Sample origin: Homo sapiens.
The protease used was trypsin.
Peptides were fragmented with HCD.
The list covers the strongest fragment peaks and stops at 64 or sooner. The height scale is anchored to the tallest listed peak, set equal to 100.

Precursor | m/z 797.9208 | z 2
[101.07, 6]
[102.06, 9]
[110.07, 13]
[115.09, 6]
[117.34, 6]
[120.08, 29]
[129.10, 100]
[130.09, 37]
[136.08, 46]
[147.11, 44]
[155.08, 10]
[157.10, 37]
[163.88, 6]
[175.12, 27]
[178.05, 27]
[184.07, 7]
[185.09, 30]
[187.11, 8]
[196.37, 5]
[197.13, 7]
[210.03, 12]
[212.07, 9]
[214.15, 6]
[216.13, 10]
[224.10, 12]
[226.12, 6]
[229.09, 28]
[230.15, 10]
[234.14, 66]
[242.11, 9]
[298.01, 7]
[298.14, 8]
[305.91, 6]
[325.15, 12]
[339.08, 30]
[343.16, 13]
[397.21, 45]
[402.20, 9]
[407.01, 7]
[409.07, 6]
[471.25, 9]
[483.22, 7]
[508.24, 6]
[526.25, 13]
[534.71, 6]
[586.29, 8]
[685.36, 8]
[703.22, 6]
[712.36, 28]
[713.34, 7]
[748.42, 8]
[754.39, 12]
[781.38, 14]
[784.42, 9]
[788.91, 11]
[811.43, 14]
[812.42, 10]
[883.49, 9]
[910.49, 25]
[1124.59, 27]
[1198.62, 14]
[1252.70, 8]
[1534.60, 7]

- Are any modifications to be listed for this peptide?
  No, none to report.

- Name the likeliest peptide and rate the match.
  - SPGTKDVVVSVEYSK, 99%

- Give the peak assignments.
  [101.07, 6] unknown
[102.06, 9] E immonium
[110.07, 13] unknown
[115.09, 6] unknown
[117.34, 6] unknown
[120.08, 29] unknown
[129.10, 100] y1-H2O
[130.09, 37] y1-NH3
[136.08, 46] Y immonium
[147.11, 44] y1
[155.08, 10] internal-PG
[157.10, 37] a2
[163.88, 6] unknown
[175.12, 27] unknown
[178.05, 27] unknown
[184.07, 7] unknown
[185.09, 30] b2
[187.11, 8] internal-VS
[196.37, 5] unknown
[197.13, 7] unknown
[210.03, 12] unknown
[212.07, 9] unknown
[214.15, 6] unknown
[216.13, 10] y2-H2O
[224.10, 12] b3-H2O
[226.12, 6] unknown
[229.09, 28] unknown
[230.15, 10] internal-TK
[234.14, 66] y2
[242.11, 9] b3
[298.01, 7] unknown
[298.14, 8] unknown
[305.91, 6] unknown
[325.15, 12] b4-H2O
[339.08, 30] unknown
[343.16, 13] b4
[397.21, 45] y3
[402.20, 9] internal-GTKD
[407.01, 7] unknown
[409.07, 6] unknown
[471.25, 9] b5
[483.22, 7] unknown
[508.24, 6] y4-H2O
[526.25, 13] y4
[534.71, 6] unknown
[586.29, 8] b6
[685.36, 8] b7
[703.22, 6] unknown
[712.36, 28] y6
[713.34, 7] unknown
[748.42, 8] unknown
[754.39, 12] y14(2+)
[781.38, 14] unknown
[784.42, 9] b8
[788.91, 11] p-H2O(2+)
[811.43, 14] y7
[812.42, 10] unknown
[883.49, 9] b9
[910.49, 25] y8
[1124.59, 27] y10
[1198.62, 14] b12
[1252.70, 8] y11
[1534.60, 7] unknown

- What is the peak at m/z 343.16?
  m/z 343.16 is assigned as b4, that is, the first 4 residues (SPGT), charge 1+.